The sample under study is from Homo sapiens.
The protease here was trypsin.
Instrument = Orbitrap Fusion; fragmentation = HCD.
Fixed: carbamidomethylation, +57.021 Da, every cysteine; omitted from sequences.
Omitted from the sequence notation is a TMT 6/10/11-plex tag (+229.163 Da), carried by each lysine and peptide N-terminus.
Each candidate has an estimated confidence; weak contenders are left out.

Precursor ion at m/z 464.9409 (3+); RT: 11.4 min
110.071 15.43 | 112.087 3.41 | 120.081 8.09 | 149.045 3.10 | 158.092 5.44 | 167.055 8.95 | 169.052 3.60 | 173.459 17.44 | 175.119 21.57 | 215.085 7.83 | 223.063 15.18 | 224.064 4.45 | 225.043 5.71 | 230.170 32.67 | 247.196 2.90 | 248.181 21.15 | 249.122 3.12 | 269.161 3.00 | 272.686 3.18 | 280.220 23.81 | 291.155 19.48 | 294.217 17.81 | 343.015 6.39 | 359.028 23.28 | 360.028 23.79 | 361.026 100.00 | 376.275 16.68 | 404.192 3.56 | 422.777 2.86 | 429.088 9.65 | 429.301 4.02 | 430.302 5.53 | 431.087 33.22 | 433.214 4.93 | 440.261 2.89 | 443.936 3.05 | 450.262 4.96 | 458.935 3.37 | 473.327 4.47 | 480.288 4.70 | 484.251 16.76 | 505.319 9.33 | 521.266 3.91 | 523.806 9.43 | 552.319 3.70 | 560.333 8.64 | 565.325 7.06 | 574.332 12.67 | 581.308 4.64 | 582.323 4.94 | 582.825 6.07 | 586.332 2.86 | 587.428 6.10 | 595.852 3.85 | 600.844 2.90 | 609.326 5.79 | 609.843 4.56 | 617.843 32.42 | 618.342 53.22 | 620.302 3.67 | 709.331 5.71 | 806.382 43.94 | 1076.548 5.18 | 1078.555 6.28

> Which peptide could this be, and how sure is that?
KPGMSSTAR
Estimated probability: 99%

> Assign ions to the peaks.
y1 (175.119), y5 (521.266), y7 (709.331), y8 (806.382), b1 (587.428), b1++ (294.217), b5++ (480.288), b6++ (523.806), b7++ (574.332), b8++ (609.843), y1-NH3 (158.092), b7-H2O++ (565.325), b8-H2O++ (600.844), parent-H2O+++ (458.935), imm(R-NH3) (112.087), whole tag (230.170)

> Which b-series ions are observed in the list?
b1, b5, b6, b7 and b8.

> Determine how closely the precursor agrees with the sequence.
Computed m/z 464.9393, giving +3.4 ppm error.

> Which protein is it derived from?
Charged multivesicular body protein 4c (CHMP4C, Q96CF2), residues 200 to 208.